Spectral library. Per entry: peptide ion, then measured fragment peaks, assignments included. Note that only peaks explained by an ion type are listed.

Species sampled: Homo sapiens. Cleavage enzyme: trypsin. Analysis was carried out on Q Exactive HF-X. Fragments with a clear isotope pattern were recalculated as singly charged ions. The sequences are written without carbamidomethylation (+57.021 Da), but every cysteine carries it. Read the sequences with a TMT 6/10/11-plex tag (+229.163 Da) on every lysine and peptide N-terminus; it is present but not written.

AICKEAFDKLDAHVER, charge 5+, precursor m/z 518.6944
```
102.06 66 imm. E
110.07 554 imm. H
120.08 205 imm. F
133.04 75 imm. C(cam)
175.12 365 y1
181.11 55 internal AH-CO
209.10 123 internal AH
209.14 50 internal HV-CO
229.12 45 internal LD
230.17 761 tag ion
237.14 48 internal HV
273.21 38 a1
287.14 39 y2-NH3
301.21 135 b1
304.16 180 y2
403.23 547 y3
414.29 132 b2
473.29 43 internal DK
540.29 547 y4
586.38 98 internal DKL
611.33 408 y5
701.40 47 internal DKLD
726.35 102 y6
903.59 88 a4
931.58 289 b4
1032.63 100 a5
1060.63 353 b5
1103.67 55 a6
1131.66 195 b6
1196.70 105 y8
1311.73 61 y9
1393.76 246 b8
1458.79 64 y10
1529.83 65 y11
1751.02 208 b9
1864.10 55 b10
1979.13 1000 b11
2050.17 109 b12
```
Conf.: 0.99

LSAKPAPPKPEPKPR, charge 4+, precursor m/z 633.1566
```
175.12 23 y1
230.17 249 tag ion
272.17 18 y2
315.26 26 a1
343.26 24 b1
363.75 79 y4^2
501.32 11 b3
602.05 42 b11^3
726.48 54 y4
858.59 12 b4
902.57 22 b11^2
952.58 63 y6
1026.67 89 b6
1406.90 28 y8
1503.95 177 y9
1578.04 47 b9
1672.03 52 y11
2187.37 48 y14
2529.61 1000 parent
```
Conf.: 0.99

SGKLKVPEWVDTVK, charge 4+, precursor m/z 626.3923
```
159.09 199 imm. W
199.11 33 internal PE-CO
227.10 77 internal PE
230.17 586 tag ion
317.20 33 b1
376.28 559 y1
413.18 40 internal PEW
475.35 199 y2
576.39 385 y3
691.42 444 y4
731.48 55 b3
790.49 156 y5
844.57 35 b4
976.57 81 y6
1173.83 77 a5
1201.83 351 b5
1202.67 129 y8
1272.90 375 a6
1300.90 415 b6
1499.00 394 a8
1526.99 1000 b8
1685.08 536 a9
1713.07 368 b9
1812.14 92 b10
1927.17 532 b11
2011.20 51 b12-NH3
2502.56 346 parent
```
Conf.: 0.99

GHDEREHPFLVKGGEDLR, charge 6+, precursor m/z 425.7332
```
102.06 87 imm. E
110.07 174 imm. H
120.08 73 imm. F
158.09 82 y1-NH3
175.12 352 y1
230.17 712 tag ion
271.18 36 y2-NH3
288.20 446 y2
403.23 130 y3
502.29 73 y7^2
539.28 239 b3
552.25 116 internal EREH
716.38 34 b15^3
824.42 48 b5
925.47 65 a6
953.47 133 b6
985.56 52 y7-H2O
1062.53 482 a7
1090.53 1000 b7
1187.58 100 b8
1306.65 649 a9
1334.65 170 b9
```
Conf.: 0.99

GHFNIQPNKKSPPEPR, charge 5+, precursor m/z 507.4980
```
101.07 121 imm. Q
110.07 712 imm. H
120.08 828 imm. F
158.09 107 y1-NH3
175.12 457 y1
212.63 171 b2^2
230.17 940 tag ion
255.15 121 y2-NH3
272.17 1000 y2
287.19 151 b1
396.26 251 a2
424.25 851 b2
571.32 133 b3
595.32 95 y5
657.37 133 a4
685.36 938 b4
770.45 128 a5
798.45 224 b5
1607.97 852 y10
1719.00 205 y11-NH3
1736.03 122 y11
1849.11 104 y12
```
Conf.: 0.99